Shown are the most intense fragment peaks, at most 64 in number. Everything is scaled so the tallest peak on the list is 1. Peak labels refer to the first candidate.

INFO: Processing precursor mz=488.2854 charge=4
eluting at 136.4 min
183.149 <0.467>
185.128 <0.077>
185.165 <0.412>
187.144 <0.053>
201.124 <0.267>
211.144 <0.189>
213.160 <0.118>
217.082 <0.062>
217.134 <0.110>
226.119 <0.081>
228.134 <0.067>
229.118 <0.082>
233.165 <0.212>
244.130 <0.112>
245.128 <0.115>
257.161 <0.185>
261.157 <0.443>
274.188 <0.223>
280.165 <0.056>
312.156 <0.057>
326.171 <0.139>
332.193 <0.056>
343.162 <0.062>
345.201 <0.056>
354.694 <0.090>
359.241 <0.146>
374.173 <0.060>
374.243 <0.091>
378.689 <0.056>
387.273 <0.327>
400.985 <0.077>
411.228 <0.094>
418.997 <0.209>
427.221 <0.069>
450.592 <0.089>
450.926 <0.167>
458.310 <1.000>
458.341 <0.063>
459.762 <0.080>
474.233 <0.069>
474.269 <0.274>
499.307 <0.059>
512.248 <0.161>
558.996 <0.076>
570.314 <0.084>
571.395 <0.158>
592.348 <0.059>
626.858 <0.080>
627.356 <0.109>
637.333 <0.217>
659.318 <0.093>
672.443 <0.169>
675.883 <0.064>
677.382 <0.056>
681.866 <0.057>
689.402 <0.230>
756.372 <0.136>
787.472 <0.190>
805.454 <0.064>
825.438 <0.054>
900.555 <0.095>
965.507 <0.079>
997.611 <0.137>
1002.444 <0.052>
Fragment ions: 274.188 [y2]; 387.273 [y3]; 458.310 [y4]; 571.395 [y5]; 672.443 [y6]; 787.472 [y7]; 900.555 [y8]; 997.611 [y9]; 499.307 [y9²⁺]; 213.160 [b2]; 825.438 [b7]; 257.161 [y2-NH3]; 681.866 [b12-NH3²⁺]; 185.165 [a2]; 326.171 [internal PID]; 427.221 [internal PIDT]
First choice: VINM(+15.99)HTIKPIDTLAIVR
Assignment confidence: confident, 99%
Modified residues: oxidation on M4 | Precursor error: -0.4 ppm | Source protein: Transketolase, C-terminal subunit (CT0804, Q8KE86) | Location: 234-250 | Measured neutral mass: 1949.112 Da | Residues the ladder does not order: V1-I2, N3-I7, V16-R17

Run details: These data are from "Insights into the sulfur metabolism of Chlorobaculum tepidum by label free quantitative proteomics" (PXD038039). This sample is of Chlorobaculum tepidum TLS origin. Sample conditions: material: whole cell lysate; time: 40 hours post incubation. The proteins had been digested by trypsin. Fragmentation = HCD.